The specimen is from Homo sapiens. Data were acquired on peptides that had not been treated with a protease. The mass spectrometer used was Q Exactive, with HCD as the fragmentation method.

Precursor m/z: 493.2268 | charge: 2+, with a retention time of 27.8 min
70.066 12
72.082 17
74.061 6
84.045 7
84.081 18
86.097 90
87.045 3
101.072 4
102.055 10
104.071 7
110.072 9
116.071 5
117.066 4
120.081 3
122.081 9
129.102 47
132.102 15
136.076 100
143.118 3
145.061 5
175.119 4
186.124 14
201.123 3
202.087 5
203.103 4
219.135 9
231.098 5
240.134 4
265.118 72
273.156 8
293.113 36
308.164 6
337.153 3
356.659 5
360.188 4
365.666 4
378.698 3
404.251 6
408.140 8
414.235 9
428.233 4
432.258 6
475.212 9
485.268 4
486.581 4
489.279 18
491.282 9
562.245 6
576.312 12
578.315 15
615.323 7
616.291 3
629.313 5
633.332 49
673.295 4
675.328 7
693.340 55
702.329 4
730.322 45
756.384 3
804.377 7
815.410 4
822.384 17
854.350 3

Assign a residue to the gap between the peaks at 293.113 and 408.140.
The peaks are 115.027 apart, matching aspartate (D) with residue mass 115.027.

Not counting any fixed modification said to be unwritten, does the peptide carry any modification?
Nope.

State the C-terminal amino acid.
Residue: leucine or isoleucine (L/I).

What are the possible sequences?
YEDSSGKSI (99%)

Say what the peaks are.
132.102 (y1) | 219.135 (y2) | 404.251 (y4) | 491.282 (y5) | 578.315 (y6) | 693.340 (y7) | 822.384 (y8) | 293.113 (b2) | 408.140 (b3) | 854.350 (b8) | 201.123 (y2-18) | 675.328 (y7-18) | 804.377 (y8-18) | 265.118 (a2) | 117.066 (int(SG-28)) | 145.061 (int(SG)) | 186.124 (int(GK)) | 273.156 (int(SGK)) | 360.188 (int(SSGK)) | 84.045 (Imm-E-18) | 84.081 (Imm-K-17) | 86.097 (Imm-L/I) | 102.055 (Imm-E) | 136.076 (Imm-Y)

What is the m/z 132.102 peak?
The peak at m/z 132.102 is the ion y1, which here means the last residue (I), charge 1+.

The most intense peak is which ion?
The peak at m/z 136.076 is Imm-Y: the immonium ion of tyrosine.